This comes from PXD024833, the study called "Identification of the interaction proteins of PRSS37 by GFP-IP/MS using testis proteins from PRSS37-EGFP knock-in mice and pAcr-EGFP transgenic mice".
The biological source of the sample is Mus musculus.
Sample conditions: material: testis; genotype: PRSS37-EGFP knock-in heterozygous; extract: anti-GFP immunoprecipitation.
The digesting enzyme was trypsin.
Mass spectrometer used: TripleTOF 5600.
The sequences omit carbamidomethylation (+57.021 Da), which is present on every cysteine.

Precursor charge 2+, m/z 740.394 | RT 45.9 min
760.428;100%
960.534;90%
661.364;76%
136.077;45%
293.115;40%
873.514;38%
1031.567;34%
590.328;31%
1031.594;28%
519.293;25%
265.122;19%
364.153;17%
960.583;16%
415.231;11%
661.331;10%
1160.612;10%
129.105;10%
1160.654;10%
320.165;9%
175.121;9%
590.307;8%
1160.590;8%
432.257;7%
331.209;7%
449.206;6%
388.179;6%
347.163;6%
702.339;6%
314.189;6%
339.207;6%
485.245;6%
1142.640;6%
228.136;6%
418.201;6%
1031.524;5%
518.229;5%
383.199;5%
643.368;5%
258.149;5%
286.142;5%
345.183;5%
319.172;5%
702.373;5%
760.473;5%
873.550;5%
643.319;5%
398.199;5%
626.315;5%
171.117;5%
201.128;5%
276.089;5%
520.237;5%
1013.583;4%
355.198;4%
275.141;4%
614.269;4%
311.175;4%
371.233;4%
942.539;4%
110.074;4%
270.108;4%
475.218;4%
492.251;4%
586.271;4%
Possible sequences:
1. GVYEASLVAASTGVR - 99%
Elemental formula: C64H106N18O22; Calculated monoisotopic mass: 1478.7729 Da; Protein match: Intraflagellar transport protein 172 homolog (Ift172, Q6VH22); Location: 1668-1682; Organism: Mus musculus; Measured neutral mass: 1478.773 Da; Order not shown by the fragments: G1-Y3, G13-V14
Identified fragments:
y8: 760.428
y10: 960.534
y7: 661.364
imm(Y): 136.077
internal-YE: 293.115
y9: 873.514
y6: 590.328
y11: 1031.594
y5: 519.293
internal-YEA: 364.153
y4-NH3: 415.231
y12: 1160.612
b3: 320.165
y1: 175.121
y4: 432.257
y3: 331.209
b4: 449.206
b7-H2O: 702.339
b5: 520.237
y11-H2O: 1013.583
internal-ASLV: 371.233
y10-H2O: 942.539